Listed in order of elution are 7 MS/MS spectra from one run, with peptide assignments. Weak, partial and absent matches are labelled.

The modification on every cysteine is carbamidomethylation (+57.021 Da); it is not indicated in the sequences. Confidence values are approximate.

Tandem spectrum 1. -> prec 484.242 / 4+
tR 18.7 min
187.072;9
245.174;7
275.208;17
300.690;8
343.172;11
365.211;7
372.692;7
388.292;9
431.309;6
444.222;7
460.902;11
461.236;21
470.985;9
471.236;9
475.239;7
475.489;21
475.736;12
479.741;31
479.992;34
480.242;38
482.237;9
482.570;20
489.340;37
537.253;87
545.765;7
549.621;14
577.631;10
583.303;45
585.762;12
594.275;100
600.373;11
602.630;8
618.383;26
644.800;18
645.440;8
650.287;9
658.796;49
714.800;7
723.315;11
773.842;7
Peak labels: -
Candidate sequences: not identified

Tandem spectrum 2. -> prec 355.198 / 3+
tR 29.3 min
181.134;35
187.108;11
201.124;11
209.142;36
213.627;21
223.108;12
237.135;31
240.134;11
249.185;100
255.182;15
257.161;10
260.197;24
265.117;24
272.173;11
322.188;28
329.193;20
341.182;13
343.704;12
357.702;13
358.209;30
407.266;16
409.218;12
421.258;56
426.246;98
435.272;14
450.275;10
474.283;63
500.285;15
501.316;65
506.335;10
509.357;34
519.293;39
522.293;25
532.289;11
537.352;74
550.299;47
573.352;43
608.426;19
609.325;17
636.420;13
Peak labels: 260.197 [y2], 407.266 [y3], 522.293 [y4], 609.325 [y5], 257.161 [b2], 358.209 [b3], 240.134 [b2-NH3], 341.182 [b3-NH3], 532.289 [parent^2+]
Candidate sequences:
* KQTPSDFLK | very likely, 90%

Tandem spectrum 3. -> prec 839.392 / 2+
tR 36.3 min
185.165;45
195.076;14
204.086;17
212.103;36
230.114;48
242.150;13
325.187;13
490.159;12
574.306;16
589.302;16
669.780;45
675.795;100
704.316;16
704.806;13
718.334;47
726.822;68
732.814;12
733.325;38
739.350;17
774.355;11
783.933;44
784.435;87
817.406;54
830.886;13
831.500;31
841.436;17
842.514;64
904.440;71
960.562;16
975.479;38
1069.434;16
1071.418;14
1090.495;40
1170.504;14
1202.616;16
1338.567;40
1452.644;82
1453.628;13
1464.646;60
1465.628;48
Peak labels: -
Candidate sequences: none found

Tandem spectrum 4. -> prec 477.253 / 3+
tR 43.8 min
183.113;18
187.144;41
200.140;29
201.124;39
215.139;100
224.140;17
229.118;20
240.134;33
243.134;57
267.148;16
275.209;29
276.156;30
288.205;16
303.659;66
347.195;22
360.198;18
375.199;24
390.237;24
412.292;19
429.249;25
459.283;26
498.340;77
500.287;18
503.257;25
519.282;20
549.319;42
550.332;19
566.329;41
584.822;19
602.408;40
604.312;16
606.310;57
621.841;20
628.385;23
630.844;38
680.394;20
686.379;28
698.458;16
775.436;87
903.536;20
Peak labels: -
Candidate sequences: no reliable match

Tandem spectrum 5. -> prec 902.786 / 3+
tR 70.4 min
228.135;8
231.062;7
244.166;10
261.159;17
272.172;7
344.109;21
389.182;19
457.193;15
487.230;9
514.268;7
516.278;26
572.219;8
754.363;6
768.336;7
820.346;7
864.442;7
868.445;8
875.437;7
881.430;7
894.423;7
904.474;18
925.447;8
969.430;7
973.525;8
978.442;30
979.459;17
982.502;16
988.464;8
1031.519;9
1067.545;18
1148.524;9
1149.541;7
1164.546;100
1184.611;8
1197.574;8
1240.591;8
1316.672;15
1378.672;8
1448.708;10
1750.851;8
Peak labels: -
Candidate sequences: no confident match

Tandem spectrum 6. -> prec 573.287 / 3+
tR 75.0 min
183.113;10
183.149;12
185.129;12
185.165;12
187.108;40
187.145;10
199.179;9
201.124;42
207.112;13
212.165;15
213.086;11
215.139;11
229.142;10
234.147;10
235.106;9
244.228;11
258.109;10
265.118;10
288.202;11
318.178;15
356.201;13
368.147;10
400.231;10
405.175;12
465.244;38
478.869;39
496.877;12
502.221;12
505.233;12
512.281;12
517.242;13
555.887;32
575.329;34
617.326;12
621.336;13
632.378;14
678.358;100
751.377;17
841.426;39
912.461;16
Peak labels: 318.178 [y3], 465.244 [y4], 621.336 [y6], 678.358 [y7], 841.426 [y8], 912.461 [y9], 201.124 [b2], 183.113 [b2-H2O], 505.233 [IEDF internal]
Candidate sequences:
* LSIEDFTAYGGVFGNK | very likely, 90%

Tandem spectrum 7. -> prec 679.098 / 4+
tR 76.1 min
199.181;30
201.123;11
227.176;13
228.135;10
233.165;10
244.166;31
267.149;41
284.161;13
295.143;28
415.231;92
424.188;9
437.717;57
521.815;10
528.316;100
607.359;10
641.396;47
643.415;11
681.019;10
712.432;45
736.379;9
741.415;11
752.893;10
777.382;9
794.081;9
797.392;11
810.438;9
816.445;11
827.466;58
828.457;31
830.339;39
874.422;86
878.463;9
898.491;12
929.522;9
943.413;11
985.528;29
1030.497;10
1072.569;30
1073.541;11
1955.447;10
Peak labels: -
Candidate sequences: no reliable match

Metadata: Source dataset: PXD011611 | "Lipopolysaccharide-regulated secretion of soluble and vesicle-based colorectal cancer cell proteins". The sample was taken from Homo sapiens. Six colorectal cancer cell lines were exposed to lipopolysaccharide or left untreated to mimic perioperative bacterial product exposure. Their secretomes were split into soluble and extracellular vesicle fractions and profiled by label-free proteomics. Experimental condition: health: colorectal cancer. The proteins had been digested by trypsin. The instrument was Q Exactive, and the fragmentation method was HCD.